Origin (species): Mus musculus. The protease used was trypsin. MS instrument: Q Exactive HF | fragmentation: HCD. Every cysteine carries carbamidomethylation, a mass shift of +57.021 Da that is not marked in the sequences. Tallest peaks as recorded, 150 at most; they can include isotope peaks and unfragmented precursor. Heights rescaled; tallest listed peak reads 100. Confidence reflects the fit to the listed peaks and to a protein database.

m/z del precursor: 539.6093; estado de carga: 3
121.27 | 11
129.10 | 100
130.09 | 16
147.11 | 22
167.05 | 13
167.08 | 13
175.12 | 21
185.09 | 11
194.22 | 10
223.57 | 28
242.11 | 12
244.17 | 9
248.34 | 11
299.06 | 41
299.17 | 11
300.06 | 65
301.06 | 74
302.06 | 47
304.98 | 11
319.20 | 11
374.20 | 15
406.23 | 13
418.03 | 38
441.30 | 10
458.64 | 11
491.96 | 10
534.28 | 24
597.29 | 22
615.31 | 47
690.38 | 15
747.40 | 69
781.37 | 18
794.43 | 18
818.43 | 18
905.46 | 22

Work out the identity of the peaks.
147.11 (y1 +K); 319.20 (y3 +TA); 406.23 (y4 +S); 534.28 (y5 +Q); 690.38 (y7 +GV); 747.40 (y8 +G); 818.43 (y9 +A); 905.46 (y10 +S); 374.20 (b4); 615.31 (b7 +PGS); 129.10 (y1-H2O); 130.09 (y1-NH3); 597.29 (b7-H2O); 242.11 (int GSP)

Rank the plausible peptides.
KTGSPGSPSAGGVQSTAK (confident, 99%)

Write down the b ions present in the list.
b4 and b7.